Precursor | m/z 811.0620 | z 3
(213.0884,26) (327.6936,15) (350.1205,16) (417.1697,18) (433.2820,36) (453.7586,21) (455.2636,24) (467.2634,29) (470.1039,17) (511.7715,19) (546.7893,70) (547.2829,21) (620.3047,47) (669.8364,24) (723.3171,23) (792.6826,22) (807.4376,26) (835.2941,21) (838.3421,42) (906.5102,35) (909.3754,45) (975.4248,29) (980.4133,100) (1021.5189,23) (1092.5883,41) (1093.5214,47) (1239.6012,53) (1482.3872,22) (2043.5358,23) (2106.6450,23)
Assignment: LASHGLDLVDAM[Oxidation]VIAADSSASDEK (90%)
Mods: oxidation on M12; Elemental formula: C101H167N27O40S; Mass error: +2.4 ppm; Intensity explained: 62%; Bond coverage: 10 of 23; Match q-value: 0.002; Precursor neutral mass: 2430.164 Da
Peak labels: 453.7586 [b9²⁺], 546.7893 [b11²⁺], 620.3047 [b12²⁺], 669.8364 [b13²⁺], 723.3171 [y7], 807.4376 [b8], 838.3421 [y8], 906.5102 [b9], 909.3754 [y9], 980.4133 [y10], 1021.5189 [b10], 1092.5883 [b11], 1093.5214 [y11], 1239.6012 [b12]

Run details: The proteins underwent trypsin digestion. Spectra from Q Exactive, fragmentation method HCD.